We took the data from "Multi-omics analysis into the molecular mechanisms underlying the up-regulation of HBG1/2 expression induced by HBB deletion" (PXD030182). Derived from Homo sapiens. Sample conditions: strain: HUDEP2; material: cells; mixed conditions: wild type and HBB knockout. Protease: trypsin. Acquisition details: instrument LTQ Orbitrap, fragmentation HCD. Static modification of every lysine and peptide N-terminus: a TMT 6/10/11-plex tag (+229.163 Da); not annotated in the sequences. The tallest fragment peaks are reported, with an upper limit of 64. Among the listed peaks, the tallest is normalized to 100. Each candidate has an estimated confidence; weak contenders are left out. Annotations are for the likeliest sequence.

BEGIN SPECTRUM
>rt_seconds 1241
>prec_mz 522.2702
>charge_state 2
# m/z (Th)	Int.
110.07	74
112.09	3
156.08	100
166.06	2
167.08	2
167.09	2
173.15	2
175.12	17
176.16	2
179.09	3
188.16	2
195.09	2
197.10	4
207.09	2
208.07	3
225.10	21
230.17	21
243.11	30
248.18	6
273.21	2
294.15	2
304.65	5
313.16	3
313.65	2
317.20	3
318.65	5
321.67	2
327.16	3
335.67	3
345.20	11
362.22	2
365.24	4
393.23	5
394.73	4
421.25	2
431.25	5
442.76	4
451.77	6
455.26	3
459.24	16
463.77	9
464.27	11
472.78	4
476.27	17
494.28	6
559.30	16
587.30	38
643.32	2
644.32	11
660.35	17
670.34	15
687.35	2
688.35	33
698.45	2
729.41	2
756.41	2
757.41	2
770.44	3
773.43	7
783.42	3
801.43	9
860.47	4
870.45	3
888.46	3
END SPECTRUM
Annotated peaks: 110.07 [H immonium], 156.08 [y1], 225.10 [y2-H2O], 230.17 [cleaved tag], 243.11 [y2], 317.20 [a1], 345.20 [b1], 431.25 [a2], 459.24 [b2], 559.30 [a3], 587.30 [b3], 660.35 [a4], 670.34 [b4-H2O], 688.35 [b4], 773.43 [a5], 783.42 [b5-H2O], 801.43 [b5], 860.47 [a6], 870.45 [b6-H2O], 888.46 [b6]
Possible peptides:
1. DNQTLSH | firm
PTMs: only the fixed ones
Formula: C40[13C]4H71N12[15N]O16
Calculated mass: 1042.5246 Da
Error: +1.2 ppm
Matched intensity: 70%
Bond coverage: 6 of 6
Protein match: Vesicle transport protein USE1 (USE1, Q9NZ43)
Location: 197-203
Termini: one end was not made by the enzyme
Stretches of unproven order: none